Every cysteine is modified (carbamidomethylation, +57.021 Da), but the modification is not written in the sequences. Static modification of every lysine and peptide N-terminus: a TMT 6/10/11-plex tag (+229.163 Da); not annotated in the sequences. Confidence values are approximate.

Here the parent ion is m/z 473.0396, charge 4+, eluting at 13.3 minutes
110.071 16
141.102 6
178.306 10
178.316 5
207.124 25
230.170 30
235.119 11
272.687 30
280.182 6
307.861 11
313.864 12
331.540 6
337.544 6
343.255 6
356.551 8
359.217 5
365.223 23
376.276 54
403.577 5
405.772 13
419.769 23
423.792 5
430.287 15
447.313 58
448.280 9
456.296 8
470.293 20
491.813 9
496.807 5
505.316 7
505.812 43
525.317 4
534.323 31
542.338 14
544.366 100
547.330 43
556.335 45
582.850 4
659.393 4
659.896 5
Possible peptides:
- KGGHTATPHPAK - confident, 99%
PTMs: only the fixed ones
Formula: C76[13C]12H144N21[15N]3O21
Calculated monoisotopic mass: 1888.1252 Da
Intensity explained: 74%
Backbone bonds with an ion: 8 of 11
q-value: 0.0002
Observed mass: 1888.129 Da
Order taken from the database: K1-H4
Annotated peaks:
  110.071 imm. H
  207.124 int. PH-CO
  230.170 intact tag
  235.119 int. PH
  272.687 y3(2+)
  280.182 b4(3+)
  313.864 b5(3+)
  337.544 b6(3+)
  376.276 y1
  403.577 b8(3+)
  419.769 b4(2+)
  430.287 y2-NH3
  447.313 y2
  470.293 b5(2+)
  496.807 b6-H2O(2+)
  505.812 b6(2+)
  544.366 y3
  547.330 b7-H2O(2+)
  556.335 b7(2+)

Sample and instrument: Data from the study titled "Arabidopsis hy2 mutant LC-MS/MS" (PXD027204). The sample was prepared from Arabidopsis thaliana. Digestion of the proteins employed trypsin. Fragmentation: HCD; instrument: Orbitrap Fusion Lumos.